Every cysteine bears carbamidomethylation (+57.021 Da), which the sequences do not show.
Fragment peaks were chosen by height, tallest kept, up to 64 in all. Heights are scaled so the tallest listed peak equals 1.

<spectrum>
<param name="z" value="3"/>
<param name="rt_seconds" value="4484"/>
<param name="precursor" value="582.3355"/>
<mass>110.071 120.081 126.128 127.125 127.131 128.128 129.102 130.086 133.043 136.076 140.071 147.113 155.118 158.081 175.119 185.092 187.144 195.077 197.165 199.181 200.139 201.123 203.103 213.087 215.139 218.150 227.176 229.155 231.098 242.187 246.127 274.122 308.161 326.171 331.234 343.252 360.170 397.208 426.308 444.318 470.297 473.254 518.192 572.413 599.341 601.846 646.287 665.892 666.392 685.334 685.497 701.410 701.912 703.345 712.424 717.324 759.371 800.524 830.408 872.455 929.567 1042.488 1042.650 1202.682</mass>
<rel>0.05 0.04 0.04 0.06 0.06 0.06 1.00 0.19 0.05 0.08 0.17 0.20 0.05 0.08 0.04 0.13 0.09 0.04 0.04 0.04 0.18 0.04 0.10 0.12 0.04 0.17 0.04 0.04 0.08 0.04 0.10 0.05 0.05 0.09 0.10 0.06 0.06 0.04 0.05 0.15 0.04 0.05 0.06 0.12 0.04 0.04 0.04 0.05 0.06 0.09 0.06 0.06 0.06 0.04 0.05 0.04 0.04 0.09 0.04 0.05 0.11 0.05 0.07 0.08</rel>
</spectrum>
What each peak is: 147.113 is y1 | 218.150 is y2 | 331.234 is y3 | 444.318 is y4 | 572.413 is y5 | 685.497 is y6 | 343.252 is y6++ | 800.524 is y7 | 929.567 is y8 | 1042.650 is y9 | 1202.682 is y10 | 601.846 is y10++ | 665.892 is y11++ | 701.410 is y12++ | 231.098 is b2 | 703.345 is b6 | 129.102 is y1-H2O | 130.086 is y1-NH3 | 200.139 is y2-H2O | 201.123 is y2-NH3 | 426.308 is y4-H2O | 213.087 is b2-H2O | 326.171 is b3-H2O | 397.208 is b4-H2O | 685.334 is b6-H2O | 1042.488 is b9-H2O | 203.103 is a2 | 360.170 is int(AKC) | 470.297 is int(DLKL) | 473.254 is int(IAKC) | 518.192 is int(CIED) | 133.043 is C(cam) immonium | 666.392 is y11++ iso1 | 701.912 is y12++ iso1
Likeliest peptide: ETIAKCIEDLKLLAK
Confidence in the match: 0.99
Modified residues: only the fixed ones
Chemical formula: C77H137N19O24S
Theoretical neutral mass: 1743.9805 Da
Explained intensity: 68%
Cleavages seen: 13 of 14
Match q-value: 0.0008
Protein's organism: Mus musculus
Observed mass: 1743.985 Da
Residues the ladder does not order: E1-T2

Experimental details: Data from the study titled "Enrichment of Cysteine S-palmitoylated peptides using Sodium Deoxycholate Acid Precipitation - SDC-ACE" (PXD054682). The study's record names Acyrthosiphon pisum and Mus musculus. Experimental condition: material: tissue membrane protein fraction (pooled TMT mix of six tissues); tmt channels: kidney, heart, brain, liver, brown adipose tissue, white adipose tissue (2 replicates each), tissue mixture; extract: SDC-ACE enriched de-palmitoylated peptides; method: TMTpro labelling, high pH RP fractionation, Orbitrap Exploris 480, HCD; fraction: high pH fraction 03. Protein digestion was performed with trypsin. Fragmentation was carried out by HCD.